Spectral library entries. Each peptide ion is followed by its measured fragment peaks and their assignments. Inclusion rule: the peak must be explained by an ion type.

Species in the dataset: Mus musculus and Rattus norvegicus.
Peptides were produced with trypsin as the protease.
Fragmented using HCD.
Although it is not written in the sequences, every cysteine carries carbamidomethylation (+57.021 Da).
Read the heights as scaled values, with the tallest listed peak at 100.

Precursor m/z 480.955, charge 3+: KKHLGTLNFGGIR
110.072 [20] "imm H"
120.081 [61] "imm F"
129.103 [42] "b2++"
158.093 [14] "y1-NH3+"
159.078 [11] "int(GT)"
175.120 [51] "y1+"
345.225 [19] "y3+"
402.247 [100] "y4+"
549.316 [63] "y5+"
646.335 [23] "y6-NH3+"
663.358 [56] "y6+"
934.516 [13] "y9+"
Estimated confidence: 99%

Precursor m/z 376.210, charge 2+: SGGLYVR
117.067 [34] "a2+"
136.076 [32] "imm Y"
143.118 [31] "int(GL-CO)"
145.061 [47] "b2+"
158.093 [13] "y1-NH3+"
171.114 [6] "int(GL)"
175.120 [69] "y1+"
184.072 [5] "b3-H2O+"
202.083 [30] "b3+"
228.136 [5] "int(GGL)"
235.145 [10] "int(YV-CO)"
257.162 [11] "y2-NH3+"
263.141 [5] "int(YV)"
274.189 [20] "y2+"
334.177 [6] "int(GLY)"
420.225 [9] "y3-NH3+"
437.252 [100] "y3+"
550.337 [24] "y4+"
607.359 [70] "y5+"
664.380 [56] "y6+"
Estimated confidence: 99%

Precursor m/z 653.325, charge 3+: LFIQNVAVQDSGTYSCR
101.072 [37] "imm Q"
120.081 [63] "imm F"
136.077 [33] "imm Y"
175.120 [43] "y1+"
233.166 [62] "a2+"
261.161 [63] "b2+"
422.183 [59] "y3+"
585.241 [74] "y4+"
686.290 [37] "y5+"
715.413 [29] "b6+"
743.317 [90] "y6+"
786.453 [28] "b7+"
812.334 [22] "y7-H2O+"
830.349 [82] "y7+"
927.364 [28] "y8-H2O+"
945.377 [100] "y8+"
1055.424 [24] "y9-H2O+"
1056.409 [29] "y9-NH3+"
1073.430 [37] "y9+"
Estimated confidence: 99%

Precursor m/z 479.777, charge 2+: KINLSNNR
158.093 [7] "y1-NH3+"
175.120 [32] "y1+"
214.194 [6] "a2+"
242.187 [7] "b2+"
471.264 [6] "parent-NH3++"
490.239 [25] "y4+"
603.322 [25] "y5+"
700.341 [14] "y6-NH3+"
717.367 [100] "y6+"
830.452 [60] "y7+"
Estimated confidence: 99%

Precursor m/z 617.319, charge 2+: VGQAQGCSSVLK
101.072 [56] "imm Q"
129.103 [24] "a2+"
130.087 [18] "y1-NH3+"
147.114 [30] "y1+"
157.097 [20] "b2+"
186.088 [32] "int(GQ)"
200.104 [15] "int(QA)"
257.126 [22] "int(GQA)"
257.162 [11] "a3+"
260.198 [23] "y2+"
285.157 [49] "b3+"
356.190 [18] "b4+"
446.303 [11] "y4+"
530.268 [21] "y10-H2O++"
533.334 [14] "y5+"
693.363 [17] "y6+"
750.383 [100] "y7+"
861.415 [32] "y8-NH3+"
878.442 [37] "y8+"
949.480 [73] "y9+"
1134.568 [15] "y11+"
Estimated confidence: 99%

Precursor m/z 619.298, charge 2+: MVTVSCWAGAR
104.054 [17] "imm M"
159.093 [5] "imm W"
173.129 [36] "int(VT-CO)"
175.120 [30] "y1+"
183.115 [6] "int(VT-H2O)"
187.109 [4] "int(VS)"
201.124 [19] "int(VT)"
203.122 [100] "a2+"
231.118 [33] "b2+"
303.180 [10] "y3+"
314.154 [25] "b3-H2O+"
332.164 [17] "b3+"
374.218 [8] "y4+"
560.297 [13] "y5+"
720.329 [20] "y6+"
807.359 [87] "y7+"
906.424 [33] "y8+"
1007.475 [86] "y9+"
1106.547 [7] "y10+"
Estimated confidence: 99%